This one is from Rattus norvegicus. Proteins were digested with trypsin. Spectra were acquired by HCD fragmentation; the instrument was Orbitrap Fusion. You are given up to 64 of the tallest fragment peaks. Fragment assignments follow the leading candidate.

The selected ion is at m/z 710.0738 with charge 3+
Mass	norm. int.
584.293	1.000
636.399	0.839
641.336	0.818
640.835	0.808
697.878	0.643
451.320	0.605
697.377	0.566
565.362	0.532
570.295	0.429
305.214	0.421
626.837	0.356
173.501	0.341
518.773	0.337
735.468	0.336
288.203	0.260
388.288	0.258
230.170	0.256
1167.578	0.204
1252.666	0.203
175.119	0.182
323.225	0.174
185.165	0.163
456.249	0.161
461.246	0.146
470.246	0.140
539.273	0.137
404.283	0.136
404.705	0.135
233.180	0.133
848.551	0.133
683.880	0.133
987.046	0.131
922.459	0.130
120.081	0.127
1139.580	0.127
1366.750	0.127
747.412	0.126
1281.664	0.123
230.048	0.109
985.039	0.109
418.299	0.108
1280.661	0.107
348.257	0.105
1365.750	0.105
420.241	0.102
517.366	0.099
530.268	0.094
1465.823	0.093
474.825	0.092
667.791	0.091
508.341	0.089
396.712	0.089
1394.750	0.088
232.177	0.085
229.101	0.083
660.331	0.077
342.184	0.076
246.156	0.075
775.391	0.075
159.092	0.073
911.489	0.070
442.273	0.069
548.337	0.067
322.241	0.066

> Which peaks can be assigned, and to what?
451.320 is y1; 565.362 is y2; 636.399 is y3; 735.468 is y4; 848.551 is y5; 420.241 is b1; 396.712 is b4^2; 470.246 is b5^2; 518.773 is b6^2; 1167.578 is b7; 584.293 is b7^2; 1280.661 is b8; 640.835 is b8^2; 697.377 is b9^2; 775.391 is b4-NH3; 922.459 is b5-NH3; 461.246 is b5-H2O^2; 1139.580 is a7; 1252.666 is a8; 229.101 is int. PM; 342.184 is int. PMI; 120.081 is F immonium; 305.214 is cleaved tag; 641.336 is b8^2 13C; 697.878 is b9^2 13C; 1281.664 is b8 13C

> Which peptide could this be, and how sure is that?
(+304.21)-DRESFPMILVANK(+304.21) [99%]